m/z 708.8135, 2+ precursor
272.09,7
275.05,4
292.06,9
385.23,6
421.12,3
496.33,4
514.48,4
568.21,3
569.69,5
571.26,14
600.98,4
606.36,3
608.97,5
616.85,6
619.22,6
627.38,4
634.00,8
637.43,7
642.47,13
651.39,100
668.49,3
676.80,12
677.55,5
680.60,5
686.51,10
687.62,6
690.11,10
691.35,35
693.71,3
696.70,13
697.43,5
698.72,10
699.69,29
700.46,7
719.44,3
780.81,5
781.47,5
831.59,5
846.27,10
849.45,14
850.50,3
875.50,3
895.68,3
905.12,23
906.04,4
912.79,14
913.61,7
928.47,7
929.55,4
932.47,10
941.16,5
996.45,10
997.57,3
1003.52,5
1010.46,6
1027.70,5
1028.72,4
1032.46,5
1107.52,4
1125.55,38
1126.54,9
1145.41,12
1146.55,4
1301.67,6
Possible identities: {"YQEM(+15.99)YDWLRP": "99%"}
Mods: oxidation on M4
Chemical formula: C65H89N15O19S
Calculated mass: 1415.6180 Da
Explained intensity: 51%
Cleavages seen: 9 of 9
Protein: Glycogen synthase (glgA, A0A1M5X2V7)
Taxon: Butyrivibrio fibrisolvens
Neutral mass: 1415.612 Da
Residues whose order the peaks leave open: none
What each peak is:
272.09,y2
275.05,b2-NH3
292.06,b2
385.23,y3
421.12,b3
568.21,b4
571.26,y4
627.38,y9++
651.39,b9++
686.51,y5
699.69,prec-H2O++
846.27,b6
849.45,y6
850.50,y6 iso1
996.45,y7
997.57,y7 iso1
1032.46,b7
1107.52,y8-H2O
1125.55,y8
1126.54,y8 iso1
1145.41,b8
1146.55,b8 iso1
1301.67,b9

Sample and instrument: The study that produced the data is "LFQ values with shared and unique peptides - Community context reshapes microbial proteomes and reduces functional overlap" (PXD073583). The sample was digested using trypsin. Method used for fragmentation: CID. MS2 resolution: low (0.5 m/z tolerance).